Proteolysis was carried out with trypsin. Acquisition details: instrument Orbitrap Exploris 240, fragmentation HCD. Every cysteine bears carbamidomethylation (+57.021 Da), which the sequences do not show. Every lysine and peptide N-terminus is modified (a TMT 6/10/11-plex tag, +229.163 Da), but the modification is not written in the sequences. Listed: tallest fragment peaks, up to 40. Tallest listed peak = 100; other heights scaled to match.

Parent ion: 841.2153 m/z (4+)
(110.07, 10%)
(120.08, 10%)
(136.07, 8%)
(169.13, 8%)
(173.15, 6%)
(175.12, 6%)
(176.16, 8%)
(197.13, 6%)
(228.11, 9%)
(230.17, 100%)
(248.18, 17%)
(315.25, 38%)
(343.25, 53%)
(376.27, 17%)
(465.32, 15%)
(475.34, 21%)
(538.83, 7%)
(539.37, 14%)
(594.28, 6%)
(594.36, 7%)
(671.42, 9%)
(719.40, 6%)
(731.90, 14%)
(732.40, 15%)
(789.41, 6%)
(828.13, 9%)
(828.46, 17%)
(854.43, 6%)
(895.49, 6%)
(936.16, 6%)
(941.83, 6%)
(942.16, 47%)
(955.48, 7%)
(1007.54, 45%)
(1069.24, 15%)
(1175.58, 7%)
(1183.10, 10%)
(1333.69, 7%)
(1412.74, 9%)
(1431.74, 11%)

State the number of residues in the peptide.
Peptide length = 21 residues.

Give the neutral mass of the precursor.
Applying (m/z − 1.00728) × 4 yields 3360.832 Da.

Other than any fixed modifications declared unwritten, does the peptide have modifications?
No modifications to list.

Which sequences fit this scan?
IPVPEDKYTALVDQEEKEDVK (99%)

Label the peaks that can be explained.
230.17 (intact tag); 343.25 (b1); 315.25 (a1); 475.34 (y2); 376.27 (y1); 828.46 (y15³⁺ iso1); 732.40 (y8²⁺ iso1); 731.90 (y8²⁺); 539.37 (b3); 828.13 (y15³⁺); 136.07 (imm. Y); 538.83 (y5²⁺); 789.41 (y9²⁺); 941.83 (y18³⁺); 719.40 (y4); 895.49 (y11²⁺)